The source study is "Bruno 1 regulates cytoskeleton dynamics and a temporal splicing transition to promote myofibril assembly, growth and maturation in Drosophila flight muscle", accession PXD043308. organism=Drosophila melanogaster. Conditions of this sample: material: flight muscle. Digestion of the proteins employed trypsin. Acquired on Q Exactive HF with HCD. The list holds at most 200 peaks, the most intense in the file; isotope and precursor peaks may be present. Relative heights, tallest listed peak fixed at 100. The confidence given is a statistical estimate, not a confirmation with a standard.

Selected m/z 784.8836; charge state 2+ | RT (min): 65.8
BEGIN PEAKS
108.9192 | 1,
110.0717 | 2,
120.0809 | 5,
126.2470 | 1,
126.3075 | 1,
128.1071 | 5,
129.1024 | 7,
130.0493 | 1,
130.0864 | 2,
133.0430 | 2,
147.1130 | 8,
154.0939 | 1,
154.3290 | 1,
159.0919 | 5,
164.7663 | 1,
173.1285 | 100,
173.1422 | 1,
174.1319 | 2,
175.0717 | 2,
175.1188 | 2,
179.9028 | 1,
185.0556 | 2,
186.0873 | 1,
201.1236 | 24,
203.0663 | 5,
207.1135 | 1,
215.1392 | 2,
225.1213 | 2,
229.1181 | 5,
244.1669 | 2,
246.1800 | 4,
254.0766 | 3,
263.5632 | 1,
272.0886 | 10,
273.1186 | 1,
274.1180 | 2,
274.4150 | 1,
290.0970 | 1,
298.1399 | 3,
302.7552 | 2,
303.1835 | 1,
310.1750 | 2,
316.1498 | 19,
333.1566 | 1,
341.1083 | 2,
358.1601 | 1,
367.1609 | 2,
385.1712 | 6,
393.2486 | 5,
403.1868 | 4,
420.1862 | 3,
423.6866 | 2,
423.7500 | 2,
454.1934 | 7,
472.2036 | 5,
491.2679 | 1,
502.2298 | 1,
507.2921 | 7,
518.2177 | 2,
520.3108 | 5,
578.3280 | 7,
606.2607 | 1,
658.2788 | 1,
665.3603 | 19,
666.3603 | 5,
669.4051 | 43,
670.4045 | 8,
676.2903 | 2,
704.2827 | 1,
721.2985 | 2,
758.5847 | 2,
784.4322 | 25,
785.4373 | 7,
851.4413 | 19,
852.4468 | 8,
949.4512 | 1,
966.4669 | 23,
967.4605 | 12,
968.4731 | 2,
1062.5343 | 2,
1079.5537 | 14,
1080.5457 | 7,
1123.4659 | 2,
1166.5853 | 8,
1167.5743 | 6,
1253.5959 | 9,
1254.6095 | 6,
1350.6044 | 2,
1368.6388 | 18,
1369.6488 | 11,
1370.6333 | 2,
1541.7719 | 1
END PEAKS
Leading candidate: SIDSSLDWSANFVK
Certainty: very strong
PTMs: none; Elemental formula: C70H105N17O24; Calculated mass: 1567.7518 Da; Precursor error: +0.5 ppm; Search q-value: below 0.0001
Interpreted peaks: y1 at 147.11 | y2 at 246.18 | y3 at 393.25 | y4 at 507.29 | y5 at 578.33 | y6 at 665.36 | y7 at 851.44 | y8 at 966.47 | y9 at 1079.55 | y10 at 1166.59 | y12 at 1368.64 | b2 at 201.12 | b3 at 316.15 | b4 at 403.19 | y1-18 at 129.10 | y1-17 at 130.09 | y8-17 at 949.45 | y9-17 at 1062.53 | b3-18 at 298.14 | b4-18 at 385.17 | b5-18 at 472.20 | a2 at 173.13 | internal SS at 175.07 | internal DS-18 at 185.06 | internal AN at 186.09 | internal DS at 203.07 | internal ID at 229.12 | internal DSS-18 at 272.09 | internal SAN at 273.12 | internal WS at 274.12 | internal DSS at 290.10 | internal ANF at 333.16 | internal SANF at 420.19 | internal SLDW at 502.23 | imm(F) at 120.08 | imm(W) at 159.09 | a2 iso1 at 174.13 | y6 iso1 at 666.36 | y7 iso1 at 852.45 | y12 iso1 at 1369.65